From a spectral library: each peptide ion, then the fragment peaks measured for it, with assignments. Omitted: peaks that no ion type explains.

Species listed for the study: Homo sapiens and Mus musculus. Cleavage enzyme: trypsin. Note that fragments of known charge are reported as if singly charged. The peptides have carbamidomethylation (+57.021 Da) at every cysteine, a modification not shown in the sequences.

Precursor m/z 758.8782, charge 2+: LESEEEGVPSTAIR
102.06; 21 (Imm-E)
175.12; 27 (y1)
189.09; 21 (int. ST)
199.07; 17 (int. ES-H2O)
215.14; 136 (a2)
217.08; 62 (int. ES)
243.13; 176 (b2)
259.09; 26 (int. EE)
288.20; 15 (y2)
312.15; 15 (b3-H2O)
328.11; 23 (int. ESE-H2O)
330.16; 43 (b3)
346.12; 71 (int. ESE)
441.20; 40 (b4-H2O)
459.21; 31 (b4)
460.29; 16 (y4)
475.17; 42 (int. ESEE)
547.32; 15 (y5)
560.26; 13 (a5)
570.24; 21 (b5-H2O)
588.25; 33 (b5)
627.34; 15 (y6-NH3)
644.37; 999 (y6)
699.27; 14 (b6-H2O)
717.29; 24 (b6)
743.44; 54 (y7)
774.31; 45 (b7)
800.46; 338 (y8)
845.38; 19 (a8)
855.37; 27 (b8-H2O)
873.38; 36 (b8)
929.50; 242 (y9)
1040.53; 13 (y10-H2O)
1058.54; 179 (y10)
1256.60; 14 (y12-H2O)
1274.62; 216 (y12)
Estimated probability: 99%

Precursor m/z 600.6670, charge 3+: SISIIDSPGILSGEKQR
101.07; 68 (Imm-Q)
102.05; 41 (Imm-E)
173.13; 999 (a2)
175.12; 70 (y1)
201.12; 420 (b2)
229.12; 40 (int. ID)
270.14; 122 (b3-H2O)
288.15; 119 (b3)
383.23; 70 (b4-H2O)
704.36; 154 (y6)
756.92; 116 (y14^2)
791.43; 42 (y15-H2O^2)
817.45; 110 (y7)
1084.60; 674 (y10)
1171.64; 439 (y11)
1286.66; 463 (y12)
1399.74; 703 (y13)
1599.86; 791 (y15)
Estimated probability: 99%